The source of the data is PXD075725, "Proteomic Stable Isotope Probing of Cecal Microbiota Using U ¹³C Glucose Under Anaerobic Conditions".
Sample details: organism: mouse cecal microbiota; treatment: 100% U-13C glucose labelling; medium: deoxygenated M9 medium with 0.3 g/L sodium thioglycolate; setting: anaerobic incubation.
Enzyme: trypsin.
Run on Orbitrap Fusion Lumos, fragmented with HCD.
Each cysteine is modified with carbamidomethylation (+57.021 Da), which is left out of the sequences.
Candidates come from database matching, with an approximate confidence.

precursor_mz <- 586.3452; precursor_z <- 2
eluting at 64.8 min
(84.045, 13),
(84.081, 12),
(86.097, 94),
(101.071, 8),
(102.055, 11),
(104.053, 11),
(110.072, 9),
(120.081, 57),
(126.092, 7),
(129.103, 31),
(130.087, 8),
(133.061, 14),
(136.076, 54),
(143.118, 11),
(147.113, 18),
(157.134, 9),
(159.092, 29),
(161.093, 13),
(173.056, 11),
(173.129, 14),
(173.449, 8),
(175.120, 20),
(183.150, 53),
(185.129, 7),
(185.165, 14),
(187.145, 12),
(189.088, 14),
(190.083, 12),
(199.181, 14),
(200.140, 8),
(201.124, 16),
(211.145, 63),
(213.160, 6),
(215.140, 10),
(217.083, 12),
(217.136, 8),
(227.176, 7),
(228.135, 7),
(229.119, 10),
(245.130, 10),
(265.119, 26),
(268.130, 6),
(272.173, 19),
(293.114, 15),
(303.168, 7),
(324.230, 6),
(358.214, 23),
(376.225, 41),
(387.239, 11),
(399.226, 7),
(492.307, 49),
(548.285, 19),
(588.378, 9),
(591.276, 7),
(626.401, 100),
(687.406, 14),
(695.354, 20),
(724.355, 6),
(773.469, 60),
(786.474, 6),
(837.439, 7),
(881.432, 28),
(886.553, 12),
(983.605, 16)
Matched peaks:
175.120 y1 +R
626.401 y5
773.469 y6 +F
387.239 y6 2+
886.553 y7 +L
983.605 y8 +P
492.307 y8 2+
189.088 b2 +TS
399.226 b4 +PL
268.130 b3-H2O
161.093 a2
324.230 internal PLL
358.214 internal PLF
84.045 Imm-Q-NH3
86.097 Imm-L/I
101.071 Imm-Q
120.081 Imm-F
Peptide matches:
1) TSPLFPLLQR: 0.99
PTMs: none
Molecular formula: C55H90N14O14
Theoretical neutral mass: 1170.6761 Da
Mass error: -0.2 ppm
Explained intensity: 40%
Bond coverage: 5 of 9
Stretches of unproven order: T1-S2, P6-Q9